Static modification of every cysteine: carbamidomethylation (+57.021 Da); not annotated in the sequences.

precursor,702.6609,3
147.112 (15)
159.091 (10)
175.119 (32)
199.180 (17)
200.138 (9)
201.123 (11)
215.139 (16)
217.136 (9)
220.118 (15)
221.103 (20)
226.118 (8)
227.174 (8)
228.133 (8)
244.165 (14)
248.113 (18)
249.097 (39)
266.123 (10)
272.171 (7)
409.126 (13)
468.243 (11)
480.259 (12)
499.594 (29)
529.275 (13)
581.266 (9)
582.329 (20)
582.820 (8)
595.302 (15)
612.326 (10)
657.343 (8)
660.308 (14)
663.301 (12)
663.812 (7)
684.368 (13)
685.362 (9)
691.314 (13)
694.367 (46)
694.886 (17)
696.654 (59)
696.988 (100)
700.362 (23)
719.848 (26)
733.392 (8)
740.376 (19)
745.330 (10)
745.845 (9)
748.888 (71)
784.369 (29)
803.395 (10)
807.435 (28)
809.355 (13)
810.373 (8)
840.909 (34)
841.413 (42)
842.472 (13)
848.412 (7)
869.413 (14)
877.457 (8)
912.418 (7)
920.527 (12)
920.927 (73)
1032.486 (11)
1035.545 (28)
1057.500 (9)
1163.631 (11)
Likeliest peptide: QHCLELCLGERDFLCR
Match probability: 90%
Matched intensity: 42% | Backbone bonds with an ion: 7 of 15 | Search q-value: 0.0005 | Source protein: Uncharacterized protein (A0A7M7QY84) | Protein positions: 197-212 | Precursor neutral mass: 2104.961 Da
Peak labels: 175.119 y1, 248.113 b2-18, 249.097 b2-17, 266.123 b2, 409.126 b3-17, 595.302 y4, 663.301 y10(2+), 696.654 p-18(3+), 696.988 p-17(3+), 719.848 y11(2+), 784.369 y12(2+), 840.909 y13(2+), 841.413 y13(2+) iso1, 848.412 y6-18, 912.418 y14-17(2+), 920.927 y14(2+)

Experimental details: The sample material stems from Nasonia vitripennis. Protease used: trypsin. The mass spectrometer used for acquisition was Q Exactive HF.